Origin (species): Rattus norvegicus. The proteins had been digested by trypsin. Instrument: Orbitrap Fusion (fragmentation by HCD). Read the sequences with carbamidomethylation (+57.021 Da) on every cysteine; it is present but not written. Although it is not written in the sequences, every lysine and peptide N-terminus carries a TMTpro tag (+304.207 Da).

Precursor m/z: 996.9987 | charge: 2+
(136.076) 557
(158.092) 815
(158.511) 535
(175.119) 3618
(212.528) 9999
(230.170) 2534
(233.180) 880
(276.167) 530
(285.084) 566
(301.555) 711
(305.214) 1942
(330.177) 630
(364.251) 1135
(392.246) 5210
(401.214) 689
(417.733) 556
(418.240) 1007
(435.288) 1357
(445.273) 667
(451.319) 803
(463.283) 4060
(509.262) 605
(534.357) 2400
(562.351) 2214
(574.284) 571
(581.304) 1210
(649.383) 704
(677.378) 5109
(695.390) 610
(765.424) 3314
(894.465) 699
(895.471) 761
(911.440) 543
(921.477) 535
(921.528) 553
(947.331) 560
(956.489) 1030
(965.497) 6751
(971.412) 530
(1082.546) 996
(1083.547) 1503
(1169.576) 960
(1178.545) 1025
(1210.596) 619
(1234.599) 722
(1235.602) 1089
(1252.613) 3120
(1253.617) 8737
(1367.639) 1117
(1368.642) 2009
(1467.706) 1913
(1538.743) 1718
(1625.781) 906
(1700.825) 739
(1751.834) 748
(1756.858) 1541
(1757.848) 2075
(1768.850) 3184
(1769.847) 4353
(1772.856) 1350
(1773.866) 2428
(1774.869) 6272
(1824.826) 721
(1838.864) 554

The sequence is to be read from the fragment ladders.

Precursor (2+) at m/z 996.9987: neutral mass 1991.983 Da.

From the C-terminus, the y series, with water plus one proton (19.018) as its origin:
y1 175.119: +156.101 = R
y2 276.167: +101.048 = T
y4 418.240: +142.073 = tentatively A + A
y5 581.304: +163.064 = Y
y7 765.424: +184.120 = possibly A + L/I
y8 894.465: +129.041 = E
y10 1082.546: +188.081 = possibly G + M, or S + T
y11 1169.576: +87.030 = S
Subtracting the last y ion from MH+: 823.41 = an unresolved gap

b ions: N-terminus first, starting mass one proton (1.007):
b1 392.246: +391.239 = S with the terminal +304.21
b2 463.283: +71.037 = A
b3 562.351: +99.068 = V
b4 677.378: +115.027 = D
b6 911.440: +234.062 = possibly M(+15.99) + S

Joining the ladders at b 677.378 and y 1169.576: 147.04 = M(+15.99)

Result: SAVDM(+15.99)S<gap 188.081>E<gap 184.120>Y<gap 142.073>TR, incomplete where a mass is shown.

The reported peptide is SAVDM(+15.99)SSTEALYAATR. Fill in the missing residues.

ST weighs 188.080, for the gap of 188.081.
AL weighs 184.121, for the gap of 184.120.
AA weighs 142.074, for the gap of 142.073.
Peptide mass: 1991.979 Da (calculated).

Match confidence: very strong
Annotation: 136.076: imm. Y, 158.092: y1-NH3, 175.119: y1, 276.167: y2, 305.214: intact tag, 330.177: y3-NH3, 364.251: a1, 392.246: b1, 401.214: y4-NH3, 418.240: y4, 435.288: a2, 445.273: b2-H2O, 463.283: b2, 534.357: a3, 562.351: b3, 581.304: y5, 649.383: a4, 677.378: b4, 765.424: y7, 894.465: y8, 895.471: y8 iso1, 911.440: b6, 1082.546: y10, 1169.576: y11, 1235.602: b10-CH4SO, 1252.613: y12-CH4SO, 1367.639: y13-CH4SO